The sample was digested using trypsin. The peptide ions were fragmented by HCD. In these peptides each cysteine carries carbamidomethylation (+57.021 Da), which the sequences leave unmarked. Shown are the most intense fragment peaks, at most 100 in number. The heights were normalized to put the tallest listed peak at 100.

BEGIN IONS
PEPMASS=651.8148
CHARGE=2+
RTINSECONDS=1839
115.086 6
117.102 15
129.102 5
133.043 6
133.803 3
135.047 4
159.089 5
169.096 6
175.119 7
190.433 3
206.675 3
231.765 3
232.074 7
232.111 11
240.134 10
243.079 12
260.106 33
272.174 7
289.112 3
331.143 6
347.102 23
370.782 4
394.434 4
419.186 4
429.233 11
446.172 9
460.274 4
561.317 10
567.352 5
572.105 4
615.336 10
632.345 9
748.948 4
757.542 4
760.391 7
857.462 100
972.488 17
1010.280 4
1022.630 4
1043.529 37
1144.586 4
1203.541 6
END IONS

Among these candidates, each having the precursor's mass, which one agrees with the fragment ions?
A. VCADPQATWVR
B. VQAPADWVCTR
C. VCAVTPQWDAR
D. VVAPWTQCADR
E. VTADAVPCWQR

Which one? A, VCADPQATWVR. For the b and y ions, the match counts are 12 for A, 2 for B, 6 for C, 2 for D and 2 for E.

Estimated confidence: very strong, 99%
Identified fragments: 133.043 is immonium C(cam), 159.089 is immonium W, 175.119 is y(1), 232.074 is CA internal, 232.111 is a(2), 260.106 is b(2), 331.143 is b(3), 347.102 is CAD internal, 429.233 is y(7)++, 446.172 is b(4), 460.274 is y(3), 561.317 is y(4), 615.336 is y(5)-NH3, 632.345 is y(5), 857.462 is y(7), 972.488 is y(8), 1043.529 is y(9), 1203.541 is y(10)